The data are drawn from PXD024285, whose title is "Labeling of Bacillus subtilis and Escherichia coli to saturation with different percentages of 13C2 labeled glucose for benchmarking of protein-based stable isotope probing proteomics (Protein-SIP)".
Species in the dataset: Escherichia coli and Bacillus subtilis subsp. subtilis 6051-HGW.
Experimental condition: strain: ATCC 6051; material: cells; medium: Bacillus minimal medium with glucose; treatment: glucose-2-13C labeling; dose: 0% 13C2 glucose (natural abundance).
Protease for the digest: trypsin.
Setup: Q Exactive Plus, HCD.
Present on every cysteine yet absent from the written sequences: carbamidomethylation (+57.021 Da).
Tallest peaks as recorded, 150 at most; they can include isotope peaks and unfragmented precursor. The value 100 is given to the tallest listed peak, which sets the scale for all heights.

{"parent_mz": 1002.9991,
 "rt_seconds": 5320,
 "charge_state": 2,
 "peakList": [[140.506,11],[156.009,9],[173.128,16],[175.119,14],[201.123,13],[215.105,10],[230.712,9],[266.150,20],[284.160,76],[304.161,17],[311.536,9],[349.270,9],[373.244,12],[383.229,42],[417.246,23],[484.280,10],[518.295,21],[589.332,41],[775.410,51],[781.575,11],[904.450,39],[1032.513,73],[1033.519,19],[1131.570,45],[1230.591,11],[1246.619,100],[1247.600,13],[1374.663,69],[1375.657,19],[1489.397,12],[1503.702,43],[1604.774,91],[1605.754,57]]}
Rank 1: LSTVTEQDVQEWATIER
Estimated probability: 99%
Molecular formula: C86H137N23O32 | Theoretical neutral mass: 2003.9800 Da | Precursor error: +1.8 ppm | Explained intensity: 82% | Backbone bonds with an ion: 14 of 16 | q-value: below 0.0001 | Neutral mass: 2003.984 Da | Order taken from the database: L1-S2, T3-V4
Annotation:
* 173.128 = a2
* 175.119 = y1
* 201.123 = b2
* 284.160 = b3-H2O
* 304.161 = y2
* 383.229 = b4-H2O
* 417.246 = y3
* 484.280 = b5-H2O
* 518.295 = y4
* 589.332 = y5
* 775.410 = y6
* 904.450 = y7
* 1032.513 = y8
* 1033.519 = y8 isotope
* 1131.570 = y9
* 1230.591 = b11
* 1246.619 = y10
* 1374.663 = y11
* 1375.657 = y11 isotope
* 1503.702 = y12
* 1604.774 = y13